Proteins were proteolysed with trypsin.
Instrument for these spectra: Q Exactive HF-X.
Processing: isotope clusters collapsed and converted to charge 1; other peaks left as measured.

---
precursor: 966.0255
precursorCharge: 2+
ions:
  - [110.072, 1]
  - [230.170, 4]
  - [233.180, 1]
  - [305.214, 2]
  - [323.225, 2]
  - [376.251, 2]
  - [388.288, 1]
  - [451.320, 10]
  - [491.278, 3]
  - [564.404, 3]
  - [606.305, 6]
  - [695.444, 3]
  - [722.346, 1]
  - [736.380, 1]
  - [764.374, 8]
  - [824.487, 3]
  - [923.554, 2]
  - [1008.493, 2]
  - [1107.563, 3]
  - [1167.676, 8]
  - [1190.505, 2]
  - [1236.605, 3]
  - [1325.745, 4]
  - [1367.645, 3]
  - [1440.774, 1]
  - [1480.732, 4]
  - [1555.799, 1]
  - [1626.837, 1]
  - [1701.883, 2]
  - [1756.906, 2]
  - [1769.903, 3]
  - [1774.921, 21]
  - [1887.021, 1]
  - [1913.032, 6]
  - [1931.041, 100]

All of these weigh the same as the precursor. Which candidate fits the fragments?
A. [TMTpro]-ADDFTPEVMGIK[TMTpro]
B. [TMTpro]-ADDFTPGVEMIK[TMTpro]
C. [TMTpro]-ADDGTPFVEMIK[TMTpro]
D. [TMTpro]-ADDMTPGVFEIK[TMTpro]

[TMTpro]-ADDGTPFVEMIK[TMTpro], listed as C. Matched b and y ion counts: 10 for A, 16 for B, 18 for C and 10 for D.

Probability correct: 99%
Fragment matches: {"precursor": 1931.04, "y1": 451.32, "y7": 1167.68, "b5": 764.37, "b3": 606.31, "y9": 1325.75, "b11": 1480.73, "y4": 824.49, "b9": 1236.61, "y2": 564.40, "b8": 1107.56, "y3": 695.44, "b2": 491.28, "b10": 1367.65, "b1": 376.25, "whole tag": 305.21, "b7": 1008.49, "y5": 923.55, "y10": 1440.77, "y11": 1555.80, "a5": 736.38}